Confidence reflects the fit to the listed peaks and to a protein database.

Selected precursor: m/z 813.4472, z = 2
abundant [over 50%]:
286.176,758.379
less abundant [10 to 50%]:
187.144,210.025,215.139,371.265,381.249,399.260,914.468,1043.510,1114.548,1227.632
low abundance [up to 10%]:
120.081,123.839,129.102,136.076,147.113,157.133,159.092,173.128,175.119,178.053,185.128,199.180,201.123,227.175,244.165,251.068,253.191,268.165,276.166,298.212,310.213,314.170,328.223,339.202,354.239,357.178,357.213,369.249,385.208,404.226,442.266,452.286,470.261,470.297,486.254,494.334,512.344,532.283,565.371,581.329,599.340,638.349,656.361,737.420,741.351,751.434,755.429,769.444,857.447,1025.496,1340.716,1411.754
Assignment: TIAIIAEGVPEQQTR (99%)
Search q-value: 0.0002
Order not shown by the fragments: T1-I2, P10-E11
Assignments:
IA-CO internal	157.13
y1	175.12
IA internal	185.13
a2	187.14
II-CO internal	199.18
b2	215.14
II internal	227.18
b3-H2O	268.17
y2	276.17
b3	286.18
IAI internal	298.21
IAE internal	314.17
AEGV internal	357.18
AIIA internal	369.25
a4	371.27
b4-H2O	381.25
b4	399.26
y3	404.23
b5-H2O	494.33
b5	512.34
y4	532.28
b6-H2O	565.37
y6-NH3	741.35
b8-H2O	751.43
y6	758.38
b8	769.44
y7	857.45
y8	914.47
y9-H2O	1025.50
y9	1043.51
y10	1114.55
y11	1227.63
y12	1340.72
y13	1411.75

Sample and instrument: The peptides come from proteins digested with trypsin. Run on Q Exactive, fragmented with HCD.